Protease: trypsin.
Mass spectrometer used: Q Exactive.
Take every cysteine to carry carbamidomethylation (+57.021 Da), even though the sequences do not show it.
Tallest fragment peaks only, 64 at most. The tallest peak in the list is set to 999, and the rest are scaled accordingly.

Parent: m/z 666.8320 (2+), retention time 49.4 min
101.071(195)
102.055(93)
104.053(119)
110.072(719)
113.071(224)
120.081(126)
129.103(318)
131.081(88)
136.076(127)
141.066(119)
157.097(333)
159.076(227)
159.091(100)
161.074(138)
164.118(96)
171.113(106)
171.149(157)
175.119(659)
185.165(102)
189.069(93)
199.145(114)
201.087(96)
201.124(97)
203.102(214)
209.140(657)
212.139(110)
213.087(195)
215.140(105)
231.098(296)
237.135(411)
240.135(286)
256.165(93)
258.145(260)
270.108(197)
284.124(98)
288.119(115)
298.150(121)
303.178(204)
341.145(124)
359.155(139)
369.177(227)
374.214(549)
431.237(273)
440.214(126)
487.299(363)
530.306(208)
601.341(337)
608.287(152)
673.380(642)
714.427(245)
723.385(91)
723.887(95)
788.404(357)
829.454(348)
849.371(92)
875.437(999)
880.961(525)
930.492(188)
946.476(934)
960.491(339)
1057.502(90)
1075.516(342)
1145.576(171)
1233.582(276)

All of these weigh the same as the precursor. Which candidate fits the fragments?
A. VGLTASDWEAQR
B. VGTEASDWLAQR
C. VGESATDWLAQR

B fits best.

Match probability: 99%
Assignments: imm Q (101.071); imm E (102.055); a2+ (129.103); internal-GT-CO (131.081); internal-GT-H2O (141.066); b2+ (157.097); internal-GT (159.076); imm W (159.091); y1+ (175.119); internal-EA (201.087); internal-TE-CO (203.102); internal-TE-H2O (213.087); internal-TE (231.098); b3-H2O+ (240.135); b3+ (258.145); internal-GTE-H2O (270.108); internal-GTE (288.119); y2+ (303.178); internal-GTEA (359.155); b4-H2O+ (369.177); y3+ (374.214); b5-H2O+ (440.214); y4+ (487.299); y11-H2O++ (608.287); y5+ (673.380); y6+ (788.404); y7+ (875.437); y8+ (946.476); y9-H2O+ (1057.502); y9+ (1075.516); y11+ (1233.582)
Probably mixed in: GMGGAMDLAVGAQR, 2+, precursor 667.32. Ions: b2+ (189.069); y4+ (431.237); y5+ (530.306); y6+ (601.341); y7+ (714.427); y8+ (829.454); y9+ (960.491); y12+ (1145.576)